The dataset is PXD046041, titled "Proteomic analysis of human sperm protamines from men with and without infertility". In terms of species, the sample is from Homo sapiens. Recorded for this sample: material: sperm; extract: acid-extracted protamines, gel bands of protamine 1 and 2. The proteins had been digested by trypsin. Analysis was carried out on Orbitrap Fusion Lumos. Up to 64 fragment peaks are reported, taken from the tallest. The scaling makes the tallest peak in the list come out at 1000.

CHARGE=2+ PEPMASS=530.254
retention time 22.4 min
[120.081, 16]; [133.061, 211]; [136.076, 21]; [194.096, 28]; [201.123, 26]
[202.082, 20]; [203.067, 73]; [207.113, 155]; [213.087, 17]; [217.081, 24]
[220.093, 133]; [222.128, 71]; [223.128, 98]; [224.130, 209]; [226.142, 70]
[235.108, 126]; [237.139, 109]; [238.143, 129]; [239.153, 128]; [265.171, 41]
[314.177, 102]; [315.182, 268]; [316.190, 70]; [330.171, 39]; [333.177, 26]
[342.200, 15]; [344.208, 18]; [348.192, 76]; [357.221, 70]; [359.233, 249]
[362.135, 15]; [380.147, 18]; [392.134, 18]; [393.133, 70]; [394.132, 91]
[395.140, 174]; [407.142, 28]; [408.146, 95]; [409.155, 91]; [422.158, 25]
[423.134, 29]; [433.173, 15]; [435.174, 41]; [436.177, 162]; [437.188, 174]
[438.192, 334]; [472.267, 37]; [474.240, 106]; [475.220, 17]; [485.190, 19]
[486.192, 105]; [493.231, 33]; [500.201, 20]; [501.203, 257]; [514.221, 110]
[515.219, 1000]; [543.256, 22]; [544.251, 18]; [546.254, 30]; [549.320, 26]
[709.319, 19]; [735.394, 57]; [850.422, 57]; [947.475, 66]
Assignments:
y1: 133.061
y2: 220.093
y3: 333.177
b2: 235.108
b3: 348.192
y2-H2O: 202.082
y2-NH3: 203.067
b6-H2O: 709.319
a2: 207.113
immonium F: 120.081
immonium Y: 136.076
Candidates: {"SFLYSELSN": 0.75, "another sequence or form": 0.25}